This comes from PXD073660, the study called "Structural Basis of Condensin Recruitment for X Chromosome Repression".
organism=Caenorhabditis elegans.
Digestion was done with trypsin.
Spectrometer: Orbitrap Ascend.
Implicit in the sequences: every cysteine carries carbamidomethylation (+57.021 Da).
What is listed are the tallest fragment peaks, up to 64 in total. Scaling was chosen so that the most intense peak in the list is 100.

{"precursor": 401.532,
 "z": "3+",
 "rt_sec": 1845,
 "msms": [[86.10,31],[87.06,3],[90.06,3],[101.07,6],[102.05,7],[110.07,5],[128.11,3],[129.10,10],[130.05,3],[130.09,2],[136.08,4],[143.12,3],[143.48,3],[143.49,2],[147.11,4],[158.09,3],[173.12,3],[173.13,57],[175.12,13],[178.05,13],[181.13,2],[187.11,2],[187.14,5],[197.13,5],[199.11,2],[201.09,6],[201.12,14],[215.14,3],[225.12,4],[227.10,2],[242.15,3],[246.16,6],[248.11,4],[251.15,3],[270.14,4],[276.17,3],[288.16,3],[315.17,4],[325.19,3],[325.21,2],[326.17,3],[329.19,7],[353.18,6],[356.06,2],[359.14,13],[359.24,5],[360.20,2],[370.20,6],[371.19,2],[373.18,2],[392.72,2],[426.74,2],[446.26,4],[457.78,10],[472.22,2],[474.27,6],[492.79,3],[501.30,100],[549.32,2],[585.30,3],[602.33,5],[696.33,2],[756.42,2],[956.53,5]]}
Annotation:
  175.12 y1 +R
  246.16 y2 +A
  359.24 y3 +I
  474.27 y4 +D
  602.33 y5 +Q
  359.14 b3 +[+26.0157]-M[+15.9949]GQ
  472.22 b4 +L
  158.09 y1-17
  585.30 y5-17
  86.10 L/I immonium
  101.07 Q immonium
  102.05 E immonium
Best candidate: [+26.0157]-M[+15.9949]GQLEQDIAR 85%; alternatively anything else 15%
Modified residues: an acetaldehyde adduct on the N-terminus and oxidation on M1 | Protein match: Chromosome condensation protein dpy-27 (dpy-27, P48996) | Residues: 925-934 | Species: Caenorhabditis elegans | Measured neutral mass: 1201.574 Da | Stretches of unproven order: M1-Q3